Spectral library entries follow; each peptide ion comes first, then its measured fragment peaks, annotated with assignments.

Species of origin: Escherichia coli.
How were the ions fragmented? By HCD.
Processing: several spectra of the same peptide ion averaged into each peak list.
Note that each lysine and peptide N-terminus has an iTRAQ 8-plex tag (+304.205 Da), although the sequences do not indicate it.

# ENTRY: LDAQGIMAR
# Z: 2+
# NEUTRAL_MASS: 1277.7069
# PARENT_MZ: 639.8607
"m/z","интенсивность","отнесение"
"101.0718","1025","immonium Q"
"101.0882","442",""
"103.0887","322",""
"104.0537","1716","immonium M"
"105.0955","356",""
"108.2806","494",""
"110.0721","1804",""
"130.0983","451",""
"133.0438","349",""
"136.0762","563",""
"139.0873","1331",""
"141.0938","980",""
"141.1032","1084",""
"143.1006","1918",""
"145.1009","1835",""
"145.1104","1311",""
"147.1095","1957",""
"149.1173","1383",""
"153.1085","781",""
"157.0979","851",""
"157.1096","473","y1-18"
"158.0930","2031","y1-17"
"159.1053","651",""
"160.0884","333",""
"161.1115","954",""
"162.0959","375",""
"163.0988","1034",""
"163.1119","1362",""
"165.1187","760",""
"166.1026","1617",""
"175.0909","491","internal MA-28"
"175.1199","8598","y1"
"186.0874","371","internal QG"
"188.1531","428",""
"200.1044","691","internal AQ"
"201.1841","6451",""
"203.0859","713","internal MA"
"203.1849","1764",""
"205.1913","2126",""
"219.1135","340",""
"219.1944","3130",""
"221.1952","962",""
"223.2019","948",""
"229.1315","1694","y2-17"
"246.1577","1095","y2"
"257.1267","678","internal AQG"
"259.0948","461",""
"261.1012","323",""
"299.1738","412","internal QGI"
"302.1533","317","internal GIM"
"304.2287","1138",""
"305.2101","1745","whole tag"
"315.1375","712",""
"323.2224","768",""
"342.2154","533",""
"360.1719","1565","y3-17"
"372.1533","916","internal DAQG"
"377.1987","1059","y3"
"390.3018","922","a1"
"395.2250","933",""
"418.2959","3590","b1"
"433.2671","356",""
"440.2806","1072",""
"451.3187","715",""
"457.2415","335",""
"482.3082","361",""
"485.2380","748",""
"490.2862","402","y4"
"533.3237","4822","b2"
"547.3058","1769","y5"
"604.3629","866","b3"
"630.8583","419","prec-18^2"
"631.3486","719","prec-17^2"
"658.3383","576","y6-17"
"675.3644","1083","y6"
"729.3794","477","y7-17"
"732.4233","838","b4"
"744.4257","388",""
"746.4023","10000","y7"
"789.4421","3189","b5"
"844.4061","703","y8-17"
"861.4292","5243","y8"
"871.4149","579",""
"874.5355","439","a6"
"902.5273","1300","b6"
"957.4907","542",""
"974.5142","9131",""
"1033.5654","472","b7"
"1056.5216","340",""
"1058.5237","445",""
"1060.5332","1650",""
"1114.5996","399",""
"1116.6106","532",""
"1118.6105","702",""
"1120.6102","576",""
"1130.6086","916",""
"1132.6128","1234",""
"1134.6178","1785",""
"1136.6200","2131",""
"1138.6234","1496",""
Probability: 0.99

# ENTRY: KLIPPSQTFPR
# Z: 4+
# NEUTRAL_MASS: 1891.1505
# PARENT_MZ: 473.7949
"m/z","интенсивность","отнесение"
"101.0723","1531","immonium Q"
"101.0891","373",""
"102.0562","592",""
"103.0896","204",""
"104.0541","520",""
"110.0726","7354",""
"126.0564","533",""
"127.0878","237",""
"129.0672","206",""
"129.1036","327",""
"130.0670","582",""
"130.0880","350",""
"136.0771","2954",""
"139.0880","1323",""
"140.0830","291",""
"141.0947","863",""
"141.1039","1458",""
"143.1010","1473",""
"143.1111","662",""
"145.1013","1948",""
"145.1111","1066",""
"147.1092","1998",""
"149.1179","1184",""
"153.1101","4707",""
"157.0988","1385",""
"158.0825","1028",""
"158.0951","1344","y1-17"
"159.0935","762",""
"159.1052","555",""
"160.0887","914",""
"161.1122","1006",""
"162.0959","1278",""
"163.0996","1945",""
"163.1127","1300",""
"165.1045","305",""
"165.1194","1324",""
"166.0891","245",""
"166.1032","4053",""
"169.1353","338",""
"175.1206","3977","y1"
"183.1510","414",""
"185.0939","291",""
"188.1519","421",""
"195.1147","584",""
"197.1302","405",""
"201.1850","4888",""
"203.1855","1166",""
"205.1922","1490",""
"212.1410","228",""
"219.1953","3374",""
"221.1298","413",""
"221.1962","792",""
"223.2027","1057",""
"255.1472","2245","y2-17"
"259.0956","491",""
"271.1774","205",""
"272.1741","1378","y2"
"282.1480","501","internal PPS"
"304.2287","672",""
"305.2120","2830","whole tag"
"322.2405","490",""
"323.2227","1809",""
"355.2623","618",""
"362.2343","1953",""
"368.7608","1085",""
"369.2604","10000","b1^2"
"374.2358","343",""
"376.2504","703",""
"388.2865","440",""
"392.2466","212",""
"404.2821","578",""
"411.3013","280",""
"411.8053","2483",""
"416.7231","313","y7^2"
"418.2970","3440",""
"419.2457","648","y3"
"425.3053","1273",""
"425.8034","8286","b2^2"
"434.2524","256",""
"440.2830","2712",""
"447.3237","857",""
"451.3192","3242",""
"456.2442","310","y8-18^2"
"465.2501","968","y8^2"
"468.3484","1696",""
"482.3456","2539","b3^2"
"496.2749","286",""
"508.3419","559",""
"520.2938","1498","y4"
"631.3215","744","y5-17"
"648.3511","587","y5"
"717.3733","300","y6-18"
"735.3840","1098","y6"
"745.3694","209",""
"797.4276","249",""
"814.4297","825","y7-18"
"815.4175","411","y7-17"
"832.4397","1725","y7"
"911.4734","296","y8-18"
"929.4940","573","y8"
Probability: 0.99

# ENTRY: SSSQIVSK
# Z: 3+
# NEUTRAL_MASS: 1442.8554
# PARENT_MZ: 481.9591
"m/z","интенсивность","отнесение"
"101.0714","3074","immonium Q"
"101.0881","314",""
"102.0555","626",""
"103.0716","632",""
"110.0716","1985",""
"129.0663","1267",""
"129.1025","850",""
"130.0869","308",""
"136.0759","515",""
"139.0867","1780",""
"141.0937","1072",""
"141.1027","1477",""
"143.0819","281",""
"143.1001","2590",""
"143.1105","620",""
"145.1005","2878",""
"145.1099","1926",""
"147.1086","2482",""
"149.1168","1925",""
"150.0796","491",""
"153.1086","3062",""
"157.0977","1381",""
"158.0811","1033",""
"158.0929","1235",""
"159.1042","883",""
"160.0877","1486",""
"161.1105","1537",""
"162.0946","1249",""
"163.0984","3879",""
"163.1114","2401",""
"165.1177","1862",""
"166.1019","5024",""
"175.1192","4231",""
"177.1179","297",""
"185.1655","665",""
"187.1081","321",""
"188.1104","505",""
"189.0898","1055",""
"196.6251","629",""
"198.0878","619",""
"201.1832","8408",""
"203.1836","2615",""
"205.1903","2573",""
"215.1200","492",""
"216.0977","547",""
"219.1934","6357",""
"221.1944","1741",""
"223.2008","2069",""
"231.1347","535",""
"233.1313","287",""
"240.1349","276",""
"249.0525","703",""
"256.6404","262",""
"259.0938","325",""
"265.6466","1246",""
"274.6497","1000",""
"276.1662","3579",""
"302.1535","299",""
"305.2102","2937","whole tag"
"317.1943","271",""
"320.1639","981",""
"323.2202","2075",""
"362.2314","708",""
"374.2332","1414",""
"376.2468","577",""
"392.2426","2218","b1"
"404.2796","775",""
"406.9301","662",""
"412.9351","757",""
"418.2942","1174",""
"421.5940","1373",""
"433.2741","764",""
"440.2766","317",""
"451.3182","4810","y1"
"461.2610","1328","b2-18"
"479.2764","2040","b2"
"479.3425","261",""
"517.3657","290",""
"522.3513","312",""
"537.3412","574",""
"538.3488","9492","y2"
"545.3057","743",""
"548.2925","2179","b3-18"
"565.3221","743",""
"566.3079","2217","b3"
"583.3345","1620",""
"637.4172","3315","y3"
"646.4070","277",""
"658.3910","1783",""
"660.3790","849",""
"666.3725","1868","a4"
"676.3568","2184","b4-18"
"689.4155","872",""
"694.3651","10000","b4"
"750.5011","542","y4"
"779.4554","594","a5"
"807.4465","2778","b5"
"818.4855","308",""
"820.4857","1078",""
"822.4821","786",""
Probability: 0.99

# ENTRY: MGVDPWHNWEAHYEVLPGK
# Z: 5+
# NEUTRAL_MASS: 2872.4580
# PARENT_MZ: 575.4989
"m/z","интенсивность","отнесение"
"101.0718","971",""
"102.0558","1582","immonium E"
"104.0539","959","immonium M"
"110.0722","10000","immonium H"
"127.0876","725",""
"129.1033","688",""
"130.0657","1360",""
"133.0438","193",""
"136.0766","5688","immonium Y"
"139.0873","1072",""
"141.0939","451",""
"141.1033","827",""
"143.1007","1521",""
"145.1009","1691",""
"145.1107","690",""
"147.1087","1449",""
"149.1173","558",""
"153.1096","1924",""
"155.0824","478",""
"157.0982","623",""
"159.0926","3608","immonium W"
"159.1046","355",""
"161.1112","539",""
"162.0951","269",""
"163.0988","1302",""
"163.1120","811",""
"165.1189","622",""
"166.1028","2776",""
"175.1203","2046",""
"183.1136","238",""
"197.1293","266",""
"201.1248","271",""
"201.1843","3618",""
"203.1845","919",""
"205.1918","1367",""
"215.1219","268",""
"219.1947","3506",""
"221.1953","707",""
"223.2025","1013",""
"231.1142","2471",""
"247.1125","8286",""
"259.0940","279",""
"293.1149","380",""
"301.1316","267",""
"303.2004","4431","y3^2"
"305.2111","2428","whole tag"
"323.2220","1445",""
"355.0739","302",""
"404.2812","306",""
"417.9006","1248",""
"418.2960","995",""
"420.2389","1206",""
"436.2518","953","b1"
"440.2810","908",""
"451.3181","4504","y1"
"466.9284","647",""
"475.3162","891",""
"490.6054","1118",""
"493.2741","496","b2"
"508.3403","4829","y2"
"529.7369","437",""
"530.3480","473",""
"550.3891","877",""
"566.3563","522",""
"579.6144","305",""
"579.9476","997",""
"589.2819","1076",""
"592.3414","330","b3"
"605.3950","1945","y3"
"611.2694","244",""
"621.3077","433","b8^2"
"623.3800","1475",""
"633.9659","281",""
"638.3814","569",""
"643.2995","649","b13^3"
"646.3362","1138",""
"657.8919","590",""
"666.8919","472",""
"667.3925","978",""
"670.3320","503",""
"675.7873","710",""
"686.3165","1709","b14^3"
"707.3736","3518","b4"
"741.3707","623",""
"778.8675","989","b10^2"
"814.3860","1422","b11^2"
"869.4325","1025",""
"883.4199","304",""
"990.4954","504","b6"
Probability: 0.99

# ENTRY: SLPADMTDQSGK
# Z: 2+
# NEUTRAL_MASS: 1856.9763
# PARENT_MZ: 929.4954
"m/z","интенсивность","отнесение"
"101.0887","377",""
"102.4605","229",""
"105.0961","312",""
"110.0724","1101",""
"139.0876","2532",""
"141.0941","1433",""
"141.1036","1893",""
"143.1008","2622",""
"143.1106","1290",""
"145.1009","2974",""
"145.1110","1770",""
"147.1102","2708",""
"149.1179","2123",""
"157.0985","538",""
"159.1049","1097",""
"161.1119","443",""
"163.0992","897",""
"163.1125","1244",""
"165.1198","740",""
"166.1033","1942",""
"170.1020","411",""
"175.1205","1444",""
"181.0378","209",""
"188.1122","895",""
"188.1530","248",""
"201.1849","8296",""
"203.1853","2551",""
"205.1921","4229",""
"219.1949","5620",""
"221.1971","2104",""
"223.2032","1989",""
"230.0782","282",""
"259.0956","2029",""
"259.1465","291",""
"284.1262","1637","internal PAD"
"305.2123","3020","whole tag"
"323.2228","1880",""
"355.1650","263",""
"362.2343","1311",""
"364.2515","526","a1"
"374.2333","5762",""
"377.1900","305",""
"392.2443","10000","b1"
"434.2540","1024",""
"451.3188","2556","y1"
"459.3228","432",""
"477.3354","3494","a2"
"487.3208","2969","b2-18"
"498.1987","253",""
"505.3299","7251","b2"
"508.3396","1741","y2"
"559.2752","278",""
"595.3719","2145","y3"
"673.4206","534","b4"
"691.3978","406",""
"705.4116","307","y4-18"
"706.4029","1188","y4-17"
"723.4340","2206","y4"
"724.4263","990","y4 M+1"
"788.4498","2893","b5"
"839.4520","352",""
"860.4341","429",""
"912.4582","331",""
"919.4847","486","b6"
"920.4897","1189","prec-18^2"
"939.5111","355","y6"
"1049.4657","537",""
"1070.5358","1232","y7"
"1135.5509","1288","b8"
"1185.5603","398","y8"
"1234.6281","328",""
"1265.6360","327",""
"1353.6742","4514","y10"
"1355.6542","890",""
"1408.6653","428",""
"1425.7052","373",""
"1553.7974","3296",""
"1556.7657","542",""
"1637.7697","424",""
"1639.8223","346",""
"1713.8608","394",""
Probability: 0.99